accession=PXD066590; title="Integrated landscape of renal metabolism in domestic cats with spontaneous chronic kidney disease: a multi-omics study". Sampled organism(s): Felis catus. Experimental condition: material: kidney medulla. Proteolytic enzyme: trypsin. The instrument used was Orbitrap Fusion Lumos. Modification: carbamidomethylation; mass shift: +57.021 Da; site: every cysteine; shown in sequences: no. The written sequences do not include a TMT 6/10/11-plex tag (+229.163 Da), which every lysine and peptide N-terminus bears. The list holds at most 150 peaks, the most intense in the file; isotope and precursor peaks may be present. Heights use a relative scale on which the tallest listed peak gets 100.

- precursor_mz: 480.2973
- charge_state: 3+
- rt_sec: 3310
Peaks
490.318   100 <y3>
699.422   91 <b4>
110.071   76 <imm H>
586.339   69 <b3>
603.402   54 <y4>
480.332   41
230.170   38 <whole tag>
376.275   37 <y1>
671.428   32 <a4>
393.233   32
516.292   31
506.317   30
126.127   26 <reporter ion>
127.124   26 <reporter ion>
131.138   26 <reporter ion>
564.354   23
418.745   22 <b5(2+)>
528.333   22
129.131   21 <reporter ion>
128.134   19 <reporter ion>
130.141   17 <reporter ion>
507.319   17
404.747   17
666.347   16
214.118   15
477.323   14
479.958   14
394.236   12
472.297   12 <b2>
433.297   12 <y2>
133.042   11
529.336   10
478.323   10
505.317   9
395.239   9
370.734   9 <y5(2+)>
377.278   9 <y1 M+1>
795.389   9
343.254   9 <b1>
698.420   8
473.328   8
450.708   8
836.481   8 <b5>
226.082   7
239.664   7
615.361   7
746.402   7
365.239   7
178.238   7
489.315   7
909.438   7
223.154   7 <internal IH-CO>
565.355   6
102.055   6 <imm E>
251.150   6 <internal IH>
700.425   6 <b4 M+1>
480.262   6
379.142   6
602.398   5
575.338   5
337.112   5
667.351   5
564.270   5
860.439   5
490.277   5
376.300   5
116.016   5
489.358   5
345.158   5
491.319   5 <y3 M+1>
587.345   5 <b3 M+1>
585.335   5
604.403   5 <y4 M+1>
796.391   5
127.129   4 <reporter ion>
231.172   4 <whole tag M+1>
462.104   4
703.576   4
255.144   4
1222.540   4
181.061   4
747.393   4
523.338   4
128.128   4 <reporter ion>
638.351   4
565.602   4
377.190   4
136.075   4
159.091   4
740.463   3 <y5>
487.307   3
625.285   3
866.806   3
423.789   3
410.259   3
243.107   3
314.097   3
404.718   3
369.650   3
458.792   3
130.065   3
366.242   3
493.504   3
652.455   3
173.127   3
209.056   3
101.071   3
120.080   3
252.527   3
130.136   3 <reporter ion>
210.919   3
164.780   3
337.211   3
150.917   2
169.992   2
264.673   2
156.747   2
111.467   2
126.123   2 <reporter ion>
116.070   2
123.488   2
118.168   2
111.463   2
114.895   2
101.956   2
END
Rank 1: IENIHIGGK, probability 99%
Chemical formula: C59[13C]8H113N15[15N]2O17 | Theoretical neutral mass: 1437.8709 Da | Matched intensity: 55% | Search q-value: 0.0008 | Taxon: Felis catus | Measured neutral mass: 1437.870 Da